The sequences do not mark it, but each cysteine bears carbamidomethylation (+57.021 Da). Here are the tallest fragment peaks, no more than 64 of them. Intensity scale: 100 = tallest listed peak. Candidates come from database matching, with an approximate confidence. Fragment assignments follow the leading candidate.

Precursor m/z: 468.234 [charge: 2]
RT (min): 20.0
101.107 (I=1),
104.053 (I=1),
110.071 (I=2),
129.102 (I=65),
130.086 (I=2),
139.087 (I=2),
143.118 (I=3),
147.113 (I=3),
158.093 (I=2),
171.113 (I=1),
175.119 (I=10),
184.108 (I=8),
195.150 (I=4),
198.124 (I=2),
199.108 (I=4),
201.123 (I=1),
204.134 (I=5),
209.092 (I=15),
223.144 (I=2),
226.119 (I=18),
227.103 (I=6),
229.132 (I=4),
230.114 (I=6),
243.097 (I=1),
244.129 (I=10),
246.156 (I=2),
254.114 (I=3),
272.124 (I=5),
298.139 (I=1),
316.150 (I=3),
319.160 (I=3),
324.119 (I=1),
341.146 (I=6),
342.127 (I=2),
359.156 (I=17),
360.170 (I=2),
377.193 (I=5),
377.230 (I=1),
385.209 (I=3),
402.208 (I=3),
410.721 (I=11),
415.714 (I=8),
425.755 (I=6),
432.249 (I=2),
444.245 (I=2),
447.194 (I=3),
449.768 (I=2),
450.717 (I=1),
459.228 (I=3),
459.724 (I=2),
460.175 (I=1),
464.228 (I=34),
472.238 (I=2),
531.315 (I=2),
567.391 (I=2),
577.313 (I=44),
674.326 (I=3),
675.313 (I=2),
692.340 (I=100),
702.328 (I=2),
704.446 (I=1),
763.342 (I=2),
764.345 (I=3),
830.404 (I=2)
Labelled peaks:
175.12 y1
246.16 y2
377.19 y3
464.23 y4
577.31 y5
692.34 y6
410.72 y7^2
244.13 b2
359.16 b3
472.24 b4
158.09 y1-NH3
229.13 y2-NH3
360.17 y3-NH3
674.33 y6-H2O
675.31 y6-NH3
402.21 y7-NH3^2
226.12 b2-H2O
227.10 b2-NH3
341.15 b3-H2O
342.13 b3-NH3
444.25 a4
459.23 p-H2O^2
459.72 p-NH3^2
201.12 int(LS)
298.14 int(DLS-H2O)
316.15 int(DLS)
447.19 int(DLSM)
101.11 immonium K
104.05 immonium M
Top hit: DKDLSMAR
Certainty: secure
Modifications: none; Monoisotopic mass: 934.4542 Da; Matched intensity: 63%; Bond coverage: 7 of 7; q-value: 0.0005; Order not fixed by the main ion series: none

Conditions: The peptides result from digestion with trypsin. Tandem mass spectra were obtained on LTQ Orbitrap Elite.